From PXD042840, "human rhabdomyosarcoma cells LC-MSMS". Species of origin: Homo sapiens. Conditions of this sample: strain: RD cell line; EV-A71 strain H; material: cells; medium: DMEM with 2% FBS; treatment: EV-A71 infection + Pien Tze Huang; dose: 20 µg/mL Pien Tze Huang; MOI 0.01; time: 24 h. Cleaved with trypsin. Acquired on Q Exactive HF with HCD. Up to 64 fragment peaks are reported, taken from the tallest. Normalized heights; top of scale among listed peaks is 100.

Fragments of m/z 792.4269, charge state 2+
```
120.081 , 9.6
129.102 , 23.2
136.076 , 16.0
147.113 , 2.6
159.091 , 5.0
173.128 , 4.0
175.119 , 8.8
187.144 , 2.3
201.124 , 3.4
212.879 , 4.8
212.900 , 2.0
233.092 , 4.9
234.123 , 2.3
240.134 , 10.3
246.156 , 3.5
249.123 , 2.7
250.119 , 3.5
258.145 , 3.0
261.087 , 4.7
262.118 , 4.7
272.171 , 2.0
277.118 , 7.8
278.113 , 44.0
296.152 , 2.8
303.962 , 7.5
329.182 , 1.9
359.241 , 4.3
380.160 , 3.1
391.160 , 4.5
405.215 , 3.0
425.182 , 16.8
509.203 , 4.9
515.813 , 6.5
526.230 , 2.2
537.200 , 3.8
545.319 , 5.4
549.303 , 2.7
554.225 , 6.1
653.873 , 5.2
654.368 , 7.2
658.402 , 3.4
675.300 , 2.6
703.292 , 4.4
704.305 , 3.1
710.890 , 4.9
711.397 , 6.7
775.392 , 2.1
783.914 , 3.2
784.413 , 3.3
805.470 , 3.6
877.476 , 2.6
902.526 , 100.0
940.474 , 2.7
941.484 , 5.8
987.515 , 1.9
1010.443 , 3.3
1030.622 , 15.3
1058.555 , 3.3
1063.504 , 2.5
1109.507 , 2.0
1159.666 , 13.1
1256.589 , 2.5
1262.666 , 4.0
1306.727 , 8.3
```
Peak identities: 175.12 (y1 +R) | 246.16 (y2 +A) | 359.24 (y3 +L) | 545.32 (y4 +W) | 658.40 (y5 +L) | 805.47 (y6 +F) | 902.53 (y7 +P) | 1030.62 (y8 +K) | 515.81 (y8²⁺) | 1159.67 (y9 +E) | 1306.73 (y10 +F) | 653.87 (y10²⁺) | 710.89 (y11²⁺ +N) | 278.11 (b2 +YN) | 425.18 (b3 +F) | 554.23 (b4 +E) | 261.09 (b2-NH3) | 537.20 (b4-NH3) | 250.12 (a2) | 526.23 (a4) | 783.91 (prec-NH3²⁺) | 234.12 (int. NF-CO) | 240.13 (int. EK-H2O) | 249.12 (int. FE-CO) | 258.15 (int. EK) | 262.12 (int. NF) | 277.12 (int. FE) | 391.16 (int. NFE) | 405.22 (int. FEK) | 120.08 (imm(F)) | 136.08 (imm(Y)) | 159.09 (imm(W)) | 654.37 (y10²⁺ 13C) | 711.40 (y11²⁺ 13C) | 784.41 (prec-NH3²⁺ 13C)
Possible sequences:
- YNFEKPFLWLAR	very strong
Modifications: none; Chemical formula: C79H110N18O17; Theoretical neutral mass: 1582.8296 Da; Precursor mass error: +6.1 ppm; Share of listed intensity explained: 75%; Backbone bonds with an ion: 11 of 11; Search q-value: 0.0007; From protein: GTP-binding nuclear protein Ran (RAN, P62826); Position in protein: 155-166